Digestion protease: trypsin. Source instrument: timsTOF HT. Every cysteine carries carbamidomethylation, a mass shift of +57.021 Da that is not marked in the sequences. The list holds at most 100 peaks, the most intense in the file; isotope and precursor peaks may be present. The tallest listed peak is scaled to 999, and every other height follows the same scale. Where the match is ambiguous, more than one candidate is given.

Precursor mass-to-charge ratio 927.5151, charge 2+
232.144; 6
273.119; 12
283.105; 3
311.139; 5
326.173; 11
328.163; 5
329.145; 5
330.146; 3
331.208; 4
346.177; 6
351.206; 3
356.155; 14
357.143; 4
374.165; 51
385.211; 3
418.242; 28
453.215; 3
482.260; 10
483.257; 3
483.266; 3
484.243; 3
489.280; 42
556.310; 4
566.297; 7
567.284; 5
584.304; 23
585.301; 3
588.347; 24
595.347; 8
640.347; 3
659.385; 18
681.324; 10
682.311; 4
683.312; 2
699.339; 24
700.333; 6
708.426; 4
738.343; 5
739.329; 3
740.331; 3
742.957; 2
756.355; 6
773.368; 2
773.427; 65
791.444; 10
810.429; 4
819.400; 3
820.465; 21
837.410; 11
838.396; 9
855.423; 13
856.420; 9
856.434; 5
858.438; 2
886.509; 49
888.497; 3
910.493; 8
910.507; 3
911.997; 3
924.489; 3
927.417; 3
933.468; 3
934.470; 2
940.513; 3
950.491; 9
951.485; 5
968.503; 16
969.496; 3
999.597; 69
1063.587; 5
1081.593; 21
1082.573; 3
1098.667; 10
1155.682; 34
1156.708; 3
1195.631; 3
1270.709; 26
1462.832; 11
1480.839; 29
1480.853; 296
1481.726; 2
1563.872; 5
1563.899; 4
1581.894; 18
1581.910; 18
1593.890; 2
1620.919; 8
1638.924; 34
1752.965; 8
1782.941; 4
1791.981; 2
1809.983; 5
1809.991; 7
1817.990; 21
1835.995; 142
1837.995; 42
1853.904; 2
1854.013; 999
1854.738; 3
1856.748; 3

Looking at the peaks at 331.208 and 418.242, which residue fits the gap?
A difference of 87.034 is observed; it matches serine (S), residue mass 87.032.

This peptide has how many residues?
Number of residues: 19.

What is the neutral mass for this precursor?
1853.016 Da, calculated as (m/z − 1.00728) × 2.

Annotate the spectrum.
1854.013 p | 1480.853 y15 | 999.597 y10 | 773.427 y8 | 374.165 b4 | 886.509 y9 | 489.280 y5 | 1638.924 y17 | 1155.682 y12 | 418.242 y4 | 1270.709 y13 | 699.339 b7 | 588.347 y6 | 584.304 b6 | 1081.593 b11 | 1581.894 y16 | 659.385 y7 | 968.503 b10 | 356.155 b4-H2O | 855.423 b9 | 273.119 b3 | 1462.832 y15-H2O | 326.173 internal PID | 837.410 b9-H2O | 482.260 internal PIDGV | 1098.667 y11 | 791.444 y16++ | 681.324 b7-H2O | 950.491 b10-H2O | 856.420 b9 isotope | 838.396 b9-NH3 | 595.347 internal PIDGVL | 1620.919 y17-H2O | 1752.965 y18 | 566.297 b6-H2O | 756.355 b8 | 232.144 y2 | 1063.587 b11-H2O | 567.284 b6-NH3 | 738.343 b8-H2O | 357.143 b4-NH3 | 556.310 a6 | 1563.899 y16-H2O | 331.208 y3 | 682.311 b7-NH3 | 483.266 internal PIDGV isotope | 385.211 internal IDGV | 940.513 a10 | 739.329 b8-NH3 | 1195.631 b12 | 453.215 b5-H2O | 683.312 b7-NH3 isotope

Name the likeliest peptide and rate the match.
TNGTPIDGVLINAVASVGR, 99%

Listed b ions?
b3, b4, b6, b7, b8, b9, b10, b11 and b12.

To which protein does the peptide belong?
Tail fiber protein (A0A6M4B9N9, Pseudomonas phage), residues 113 to 131.